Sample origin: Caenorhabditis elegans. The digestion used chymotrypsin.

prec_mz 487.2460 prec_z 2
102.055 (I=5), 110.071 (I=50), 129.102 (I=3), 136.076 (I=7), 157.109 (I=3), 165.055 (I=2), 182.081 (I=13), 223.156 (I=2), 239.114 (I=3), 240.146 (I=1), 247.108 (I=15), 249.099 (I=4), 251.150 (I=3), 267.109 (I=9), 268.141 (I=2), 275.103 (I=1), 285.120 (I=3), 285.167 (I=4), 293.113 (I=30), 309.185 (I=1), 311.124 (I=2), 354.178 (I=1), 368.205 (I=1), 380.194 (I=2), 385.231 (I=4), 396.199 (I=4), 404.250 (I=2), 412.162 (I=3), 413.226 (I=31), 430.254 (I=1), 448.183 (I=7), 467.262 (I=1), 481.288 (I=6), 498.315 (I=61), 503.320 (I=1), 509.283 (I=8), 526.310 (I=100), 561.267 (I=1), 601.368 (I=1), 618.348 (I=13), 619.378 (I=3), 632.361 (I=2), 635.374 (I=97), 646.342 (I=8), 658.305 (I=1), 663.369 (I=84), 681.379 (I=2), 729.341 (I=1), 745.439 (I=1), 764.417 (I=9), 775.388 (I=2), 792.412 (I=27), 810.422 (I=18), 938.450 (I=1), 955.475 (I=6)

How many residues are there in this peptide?
7 residues in total.

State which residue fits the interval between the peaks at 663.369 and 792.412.
The gap comes to 129.043. The residue that fits is glutamate (E), residue mass 129.043.

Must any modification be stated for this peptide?
Modifications to report: none.

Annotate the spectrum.
imm. E = 102.055, imm. H = 110.071, imm. Y = 136.076, y1 = 182.081, int LH-CO = 223.156, int HE-CO = 239.114, int HE-H2O = 249.099, int LH = 251.150, int HE = 267.109, b2-NH3 = 268.141, b2 = 285.167, y2-H2O = 293.113, y2 = 311.124, int LHE = 380.194, a3 = 385.231, b3-NH3 = 396.199, b3 = 413.226, y3 = 448.183, a4 = 498.315, b4-NH3 = 509.283, b4 = 526.310, y4 = 561.267, a5 = 635.374, b5-NH3 = 646.342, b5 = 663.369, a6 = 764.417, b6-NH3 = 775.388, b6 = 792.412

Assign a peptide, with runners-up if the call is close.
RQQLHEY
ID confidence: 99%

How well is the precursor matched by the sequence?
Using the theoretical m/z of 487.2461, one obtains an error of -0.3 ppm.

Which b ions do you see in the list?
b2, b3, b4, b5 and b6.

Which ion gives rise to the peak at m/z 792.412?
The peak at m/z 792.412 is the ion b6, which here means the first 6 residues (RQQLHE), charge 1+.